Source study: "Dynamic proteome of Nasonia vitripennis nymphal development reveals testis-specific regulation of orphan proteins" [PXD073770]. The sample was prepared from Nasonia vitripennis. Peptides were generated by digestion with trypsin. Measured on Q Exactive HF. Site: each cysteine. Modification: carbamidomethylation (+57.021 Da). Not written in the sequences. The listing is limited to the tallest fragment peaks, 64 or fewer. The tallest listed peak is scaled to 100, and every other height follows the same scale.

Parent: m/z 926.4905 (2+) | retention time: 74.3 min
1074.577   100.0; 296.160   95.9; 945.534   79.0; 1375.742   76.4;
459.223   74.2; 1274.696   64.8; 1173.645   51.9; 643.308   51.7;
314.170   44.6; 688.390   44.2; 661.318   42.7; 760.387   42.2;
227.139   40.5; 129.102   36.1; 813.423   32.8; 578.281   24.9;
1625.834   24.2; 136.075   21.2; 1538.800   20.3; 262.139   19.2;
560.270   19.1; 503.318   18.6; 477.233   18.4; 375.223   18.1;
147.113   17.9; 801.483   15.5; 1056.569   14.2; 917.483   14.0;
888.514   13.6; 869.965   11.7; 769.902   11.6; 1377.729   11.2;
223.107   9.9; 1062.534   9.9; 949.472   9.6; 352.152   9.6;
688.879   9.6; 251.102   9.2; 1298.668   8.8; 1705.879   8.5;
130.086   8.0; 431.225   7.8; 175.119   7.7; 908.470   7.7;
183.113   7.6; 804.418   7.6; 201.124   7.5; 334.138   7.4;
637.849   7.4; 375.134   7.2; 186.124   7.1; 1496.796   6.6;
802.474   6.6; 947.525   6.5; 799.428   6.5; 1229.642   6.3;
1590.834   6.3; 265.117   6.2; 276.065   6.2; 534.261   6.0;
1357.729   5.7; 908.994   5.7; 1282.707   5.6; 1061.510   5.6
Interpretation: [+42.0106]-AISYTTVEGSLGQKLDK
Match confidence: almost certain, 99%
Runners-up: none found
Modified residues: acetylation on the N-terminus
Chemical formula: C81H134N20O29
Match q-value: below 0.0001
Protein match: Sulfotransferase domain-containing protein (100116480, A0A7M7GCU1)
Organism: Nasonia vitripennis
Neutral mass: 1850.966 Da
Order taken from the database: L11-Q13
Peaks accounted for: 147.113 y(1), 262.139 y(2), 375.223 y(3), 503.318 y(4), 801.483 y(7), 888.514 y(8), 945.534 y(9), 1074.577 y(10), 1173.645 y(11), 1274.696 y(12), 637.849 y(12)++, 1375.742 y(13), 1538.800 y(14), 769.902 y(14)++, 1625.834 y(15), 813.423 y(15)++, 869.965 y(16)++, 227.139 b(2), 314.170 b(3), 477.233 b(4), 578.281 b(5), 1590.834 b(15), 129.102 y(1)-H2O, 130.086 y(1)-NH3, 1056.569 y(10)-H2O, 1357.729 y(13)-H2O, 804.418 y(15)-H2O++, 296.160 b(3)-H2O, 459.223 b(4)-H2O, 560.270 b(5)-H2O, 661.318 b(6)-H2O, 760.387 b(7)-H2O, 917.483 p-H2O++, 183.113 internal-IS-H2O, 201.124 internal-IS, 223.107 internal-SY-CO, 251.102 internal-SY, 265.117 internal-YT, 334.138 internal-SYT-H2O, 352.152 internal-SYT, 136.075 Imm-Y